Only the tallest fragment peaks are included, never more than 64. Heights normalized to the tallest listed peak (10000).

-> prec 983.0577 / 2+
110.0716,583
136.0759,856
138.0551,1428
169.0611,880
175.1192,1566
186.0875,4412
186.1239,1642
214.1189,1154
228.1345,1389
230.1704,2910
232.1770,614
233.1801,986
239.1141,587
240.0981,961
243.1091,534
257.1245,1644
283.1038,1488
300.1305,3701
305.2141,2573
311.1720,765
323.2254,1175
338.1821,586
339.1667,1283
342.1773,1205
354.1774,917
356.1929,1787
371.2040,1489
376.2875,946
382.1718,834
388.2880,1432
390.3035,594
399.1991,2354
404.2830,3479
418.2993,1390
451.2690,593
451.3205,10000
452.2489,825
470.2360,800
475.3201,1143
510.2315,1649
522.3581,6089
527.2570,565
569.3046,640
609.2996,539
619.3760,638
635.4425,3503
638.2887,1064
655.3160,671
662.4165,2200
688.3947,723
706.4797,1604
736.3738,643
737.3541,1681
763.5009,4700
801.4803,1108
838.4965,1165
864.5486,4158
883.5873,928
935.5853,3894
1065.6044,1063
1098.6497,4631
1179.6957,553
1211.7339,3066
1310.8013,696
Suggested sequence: GQNVQQVIYATGALAK[+304.2071], probability 0.99
Chemical formula: C81[13C]7H146N22[15N]2O26 | Theoretical neutral mass: 1964.1016 Da | Intensity explained: 69% | Bonds covered: 14 of 15 | Measured neutral mass: 1964.101 Da | Order taken from the database: G1-Q2
Identified fragments:
110.0716,583 "none"
136.0759,856 "immonium Y"
138.0551,1428 "none"
169.0611,880 "b2-NH3"
175.1192,1566 "none"
186.0875,4412 "b2"
186.1239,1642 "internal NV-CO"
214.1189,1154 "internal NV"
228.1345,1389 "internal VQ"
230.1704,2910 "none"
232.1770,614 "none"
233.1801,986 "none"
239.1141,587 "none"
240.0981,961 "none"
243.1091,534 "internal QN"
257.1245,1644 "internal QQ"
283.1038,1488 "b3-NH3"
300.1305,3701 "b3"
305.2141,2573 "whole tag"
311.1720,765 "none"
323.2254,1175 "none"
338.1821,586 "none"
339.1667,1283 "none"
342.1773,1205 "internal QNV"
354.1774,917 "none"
356.1929,1787 "internal VQQ"
371.2040,1489 "a4"
376.2875,946 "none"
382.1718,834 "b4-NH3"
388.2880,1432 "none"
390.3035,594 "none"
399.1991,2354 "b4"
404.2830,3479 "none"
418.2993,1390 "none"
451.2690,593 "none"
451.3205,10000 "y1"
452.2489,825 "none"
470.2360,800 "internal QNVQ"
475.3201,1143 "none"
510.2315,1649 "b5-NH3"
522.3581,6089 "y2"
527.2570,565 "b5"
569.3046,640 "none"
609.2996,539 "none"
619.3760,638 "none"
635.4425,3503 "y3"
638.2887,1064 "b6-NH3"
655.3160,671 "b6"
662.4165,2200 "none"
688.3947,723 "none"
706.4797,1604 "y4"
736.3738,643 "b7-H2O"
737.3541,1681 "b7-NH3"
763.5009,4700 "y5"
801.4803,1108 "none"
838.4965,1165 "none"
864.5486,4158 "y6"
883.5873,928 "none"
935.5853,3894 "y7"
1065.6044,1063 "none"
1098.6497,4631 "y8"
1179.6957,553 "none"
1211.7339,3066 "y9"
1310.8013,696 "y10"

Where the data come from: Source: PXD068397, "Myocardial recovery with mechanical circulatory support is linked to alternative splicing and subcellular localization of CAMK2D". The sample derives from Homo sapiens. Proteolysis: trypsin. Instrument | Q Exactive HF-X. Where isotope peaks gave a fragment's charge, it was converted to its singly charged m/z.